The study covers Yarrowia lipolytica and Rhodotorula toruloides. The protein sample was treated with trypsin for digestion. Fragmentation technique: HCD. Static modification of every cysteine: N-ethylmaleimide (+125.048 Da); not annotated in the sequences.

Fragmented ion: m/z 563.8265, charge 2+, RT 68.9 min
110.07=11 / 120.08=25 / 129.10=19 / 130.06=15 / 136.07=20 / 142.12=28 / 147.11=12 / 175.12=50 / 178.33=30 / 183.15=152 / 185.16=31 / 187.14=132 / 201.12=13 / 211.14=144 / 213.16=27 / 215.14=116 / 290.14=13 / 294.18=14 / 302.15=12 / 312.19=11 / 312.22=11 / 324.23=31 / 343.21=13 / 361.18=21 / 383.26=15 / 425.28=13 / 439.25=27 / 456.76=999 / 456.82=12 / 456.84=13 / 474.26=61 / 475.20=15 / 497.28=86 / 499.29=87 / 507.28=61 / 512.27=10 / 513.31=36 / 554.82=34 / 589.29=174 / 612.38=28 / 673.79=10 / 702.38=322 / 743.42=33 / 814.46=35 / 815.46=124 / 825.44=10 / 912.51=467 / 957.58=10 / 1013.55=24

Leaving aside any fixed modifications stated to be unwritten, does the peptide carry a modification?
Modifications to report: none.

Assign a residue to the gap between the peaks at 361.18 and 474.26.
The residue mass of leucine or isoleucine (L/I) is 113.08, which matches the gap of 113.08.

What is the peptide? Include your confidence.
ITPLIDLADR
Assignment confidence: firm

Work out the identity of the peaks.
{"y1": 175.12, "y2": 290.14, "y3": 361.18, "y4": 474.26, "y5": 589.29, "y6": 702.38, "y7": 815.46, "y8": 912.51, "y8++": 456.76, "y9": 1013.55, "y9++": 507.28, "b2": 215.14, "b4": 425.28, "b3-H2O": 294.18, "a2": 187.14, "precursor-H2O++": 554.82, "PL-CO internal": 183.15, "PL internal": 211.14, "PLI internal": 324.23, "PLID internal": 439.25}

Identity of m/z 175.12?
m/z 175.12 corresponds to y1, i.e. the last residue (R), charge 1+.

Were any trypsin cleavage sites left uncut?
No site was missed.